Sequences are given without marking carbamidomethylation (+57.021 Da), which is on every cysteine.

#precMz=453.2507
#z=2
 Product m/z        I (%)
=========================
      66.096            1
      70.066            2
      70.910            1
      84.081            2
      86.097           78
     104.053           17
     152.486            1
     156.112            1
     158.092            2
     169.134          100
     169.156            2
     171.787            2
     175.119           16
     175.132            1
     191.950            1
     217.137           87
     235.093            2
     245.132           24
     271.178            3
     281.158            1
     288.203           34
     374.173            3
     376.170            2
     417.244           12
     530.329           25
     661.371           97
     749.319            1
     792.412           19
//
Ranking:
- LMMLEIR	0.99
PTMs: none
Molecular formula: C39H72N10O10S2
Error: -0.6 ppm
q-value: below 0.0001
Source protein: Archaeal A1A0-type ATP synthase, subunit C (atpC, A0A060HTY0)
Ions assigned: Imm-L/I 86.10, Imm-M 104.05, y1-NH3 158.09, y1 175.12, a2 217.14, b2 245.13, y2-NH3 271.18, y2 288.20, int MLE 374.17, b3 376.17, y3 417.24, y4 530.33, y5 661.37, y6 792.41

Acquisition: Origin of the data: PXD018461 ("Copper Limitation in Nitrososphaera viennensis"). This sample is of Nitrososphaera viennensis EN76 origin. Sample details: strain: EN76; material: cells; treatment: copper limitation (TETA chelator); time: 13 days; extract: TRIzol protein extract. Proteolysis was carried out with trypsin. The data come from Q Exactive Plus. Processing: isotope clusters collapsed and converted to charge 1; other peaks left as measured.